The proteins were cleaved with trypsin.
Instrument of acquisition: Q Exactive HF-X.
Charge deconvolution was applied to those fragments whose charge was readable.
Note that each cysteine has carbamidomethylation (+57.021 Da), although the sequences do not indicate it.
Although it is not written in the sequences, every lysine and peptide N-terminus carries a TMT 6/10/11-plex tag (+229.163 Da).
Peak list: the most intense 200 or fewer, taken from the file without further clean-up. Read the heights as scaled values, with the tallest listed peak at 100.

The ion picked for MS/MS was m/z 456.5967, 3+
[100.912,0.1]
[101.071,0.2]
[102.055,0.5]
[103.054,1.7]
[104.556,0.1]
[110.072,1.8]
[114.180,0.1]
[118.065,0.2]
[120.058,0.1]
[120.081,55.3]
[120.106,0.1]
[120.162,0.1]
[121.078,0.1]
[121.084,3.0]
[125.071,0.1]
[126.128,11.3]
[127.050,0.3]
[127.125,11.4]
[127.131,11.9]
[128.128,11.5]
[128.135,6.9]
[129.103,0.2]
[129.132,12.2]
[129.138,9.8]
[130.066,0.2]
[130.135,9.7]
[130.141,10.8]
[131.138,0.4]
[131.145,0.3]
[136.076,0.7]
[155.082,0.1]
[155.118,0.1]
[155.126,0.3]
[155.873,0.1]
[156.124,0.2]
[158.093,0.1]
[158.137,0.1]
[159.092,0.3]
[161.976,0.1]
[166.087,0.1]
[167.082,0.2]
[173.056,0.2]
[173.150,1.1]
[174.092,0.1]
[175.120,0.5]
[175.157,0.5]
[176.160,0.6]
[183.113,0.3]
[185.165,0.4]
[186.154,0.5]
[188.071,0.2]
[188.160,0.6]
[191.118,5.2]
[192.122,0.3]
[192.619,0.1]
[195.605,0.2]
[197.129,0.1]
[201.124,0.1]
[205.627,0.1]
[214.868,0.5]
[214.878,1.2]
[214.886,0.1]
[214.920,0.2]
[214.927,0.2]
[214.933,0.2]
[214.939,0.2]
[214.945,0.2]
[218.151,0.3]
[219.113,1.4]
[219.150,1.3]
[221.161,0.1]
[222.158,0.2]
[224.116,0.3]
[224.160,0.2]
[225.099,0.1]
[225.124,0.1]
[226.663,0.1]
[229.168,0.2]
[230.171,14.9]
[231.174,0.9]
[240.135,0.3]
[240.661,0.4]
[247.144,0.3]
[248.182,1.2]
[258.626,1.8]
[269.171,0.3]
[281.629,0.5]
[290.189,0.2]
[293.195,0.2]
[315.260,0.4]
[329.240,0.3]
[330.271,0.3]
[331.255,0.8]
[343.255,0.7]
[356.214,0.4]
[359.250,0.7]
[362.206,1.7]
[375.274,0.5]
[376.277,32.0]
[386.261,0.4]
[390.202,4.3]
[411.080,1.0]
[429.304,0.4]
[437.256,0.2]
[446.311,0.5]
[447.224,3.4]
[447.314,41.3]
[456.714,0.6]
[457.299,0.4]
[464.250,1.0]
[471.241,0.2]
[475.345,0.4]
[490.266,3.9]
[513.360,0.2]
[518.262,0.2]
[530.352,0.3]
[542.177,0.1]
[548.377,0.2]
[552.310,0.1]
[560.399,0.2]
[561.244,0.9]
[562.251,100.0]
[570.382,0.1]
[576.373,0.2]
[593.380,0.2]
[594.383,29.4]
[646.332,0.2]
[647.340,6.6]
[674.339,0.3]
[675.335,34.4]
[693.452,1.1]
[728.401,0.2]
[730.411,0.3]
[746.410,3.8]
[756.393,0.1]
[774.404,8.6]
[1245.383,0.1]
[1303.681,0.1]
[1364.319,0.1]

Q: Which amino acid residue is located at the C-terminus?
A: Lysine, written K.

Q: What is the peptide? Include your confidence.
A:
* CGDLVFAK 99%

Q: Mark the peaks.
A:
562.251 → b3+
120.081 → imm F
447.314 → y2+
675.335 → b4+
376.277 → y1+
594.383 → y3+
230.171 → intact tag
129.132 → reporter
127.131 → reporter
128.128 → reporter
127.125 → reporter
126.128 → reporter
130.141 → reporter
129.138 → reporter
130.135 → reporter
774.404 → b5+
128.135 → reporter
647.340 → a4+
191.118 → internal FA-CO
390.202 → b1+
746.410 → a5+
447.224 → b2+
362.206 → a1+
219.113 → internal FA
219.150 → internal VF-CO
693.452 → y4+
231.174 → intact tag isotope
359.250 → y1-NH3+
429.304 → y2-H2O+
131.138 → reporter
131.145 → reporter
192.122 → internal FA-CO isotope
247.144 → internal VF
576.373 → y3-H2O+
224.160 → y2++
173.056 → internal GD
756.393 → b5-H2O+

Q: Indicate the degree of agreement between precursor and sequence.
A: Compared with the calculated m/z (456.5968), the error amounts to -0.1 ppm.

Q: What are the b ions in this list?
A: b1, b2, b3, b4 and b5.